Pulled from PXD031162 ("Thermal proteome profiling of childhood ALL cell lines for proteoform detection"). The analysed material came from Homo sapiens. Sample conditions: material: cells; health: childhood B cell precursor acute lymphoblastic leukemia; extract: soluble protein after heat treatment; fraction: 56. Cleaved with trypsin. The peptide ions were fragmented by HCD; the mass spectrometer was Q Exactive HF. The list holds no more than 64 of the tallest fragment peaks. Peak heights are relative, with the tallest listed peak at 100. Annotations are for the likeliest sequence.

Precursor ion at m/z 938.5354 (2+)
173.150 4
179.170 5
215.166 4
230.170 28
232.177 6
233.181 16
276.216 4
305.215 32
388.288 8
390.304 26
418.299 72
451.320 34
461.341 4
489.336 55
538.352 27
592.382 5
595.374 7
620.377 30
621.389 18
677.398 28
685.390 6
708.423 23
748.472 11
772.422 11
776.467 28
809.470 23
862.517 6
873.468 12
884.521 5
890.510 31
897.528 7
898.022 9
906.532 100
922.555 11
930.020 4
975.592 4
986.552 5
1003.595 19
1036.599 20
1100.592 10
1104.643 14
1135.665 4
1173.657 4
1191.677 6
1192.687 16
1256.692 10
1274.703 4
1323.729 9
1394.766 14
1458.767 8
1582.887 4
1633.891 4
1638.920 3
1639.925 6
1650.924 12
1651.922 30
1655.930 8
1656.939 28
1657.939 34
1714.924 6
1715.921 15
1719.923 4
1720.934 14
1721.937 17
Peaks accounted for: [(451.320, "y1"), (538.352, "y2"), (685.390, "y3"), (772.422, "y4"), (873.468, "y5"), (986.552, "y6"), (1100.592, "y7"), (1256.692, "y9"), (1458.767, "y11"), (418.299, "b1"), (489.336, "b2"), (620.377, "b3"), (677.398, "b4"), (776.467, "b5"), (890.510, "b6"), (1003.595, "b7"), (1104.643, "b8"), (1191.677, "b9"), (621.389, "y3-CH4SO"), (708.423, "y4-CH4SO"), (809.470, "y5-CH4SO"), (922.555, "y6-CH4SO"), (1036.599, "y7-CH4SO"), (1135.665, "y8-CH4SO"), (1192.687, "y9-CH4SO"), (1323.729, "y10-CH4SO"), (1394.766, "y11-CH4SO"), (1173.657, "b9-H2O"), (1274.703, "b10-CH4SO"), (390.304, "a1"), (461.341, "a2"), (592.382, "a3"), (748.472, "a5"), (862.517, "a6"), (906.532, "precursor-CH4SO²⁺"), (930.020, "precursor-NH3²⁺"), (305.215, "whole tag")]
Proposed sequence: (tmtpro)-LAMGVNLTSM(ox)SK(tmtpro)
Confidence: 0.99
Modified residues: a TMTpro tag on the N-terminus, oxidation on M10 and a TMTpro tag on K12; Chemical formula: C68[13C]14H144N16[15N]4O24S2; Monoisotopic mass: 1875.0455 Da; Precursor error: +5.7 ppm; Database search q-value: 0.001; Organism: Homo sapiens; Termini: one end was not made by the enzyme; Order taken from the database: none